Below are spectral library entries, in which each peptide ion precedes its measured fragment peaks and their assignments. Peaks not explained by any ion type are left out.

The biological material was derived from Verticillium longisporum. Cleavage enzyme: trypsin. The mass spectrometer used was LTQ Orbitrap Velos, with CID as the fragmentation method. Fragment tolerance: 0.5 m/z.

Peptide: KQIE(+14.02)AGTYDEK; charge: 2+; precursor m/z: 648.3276
BEGIN PEAKS
240.10:10 = b2-NH3
257.30:12 = b2
276.27:61 = y2
352.30:11 = b3-H2O
584.63:27 = y10²⁺ or b5
639.10:100 = prec-H2O²⁺
712.58:20 = y6
742.58:15 = b7
783.68:15 = y7
926.31:20 = y8
1020.64:49 = b9
1039.25:60 = y9
1167.85:48 = y10
END PEAKS
Est. probability: 85%

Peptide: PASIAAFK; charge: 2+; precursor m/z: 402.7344
BEGIN PEAKS
129.13:2 = y1-H2O
141.15:11 = a2
147.08:4 = y1
169.15:19 = b2
256.36:5 = b3
294.10:5 = y2
351.31:4 = b4-H2O
365.31:4 = y3
366.27:1 = y3 isotope
393.77:100 = prec-H2O²⁺
436.38:13 = y4
511.36:4 = b6
549.47:8 = y5
618.47:2 = y6-H2O
636.42:99 = y6
637.52:8 = y6 isotope
640.32:3 = b7-H2O
707.44:29 = y7
708.54:3 = y7 isotope
END PEAKS
Est. probability: 99%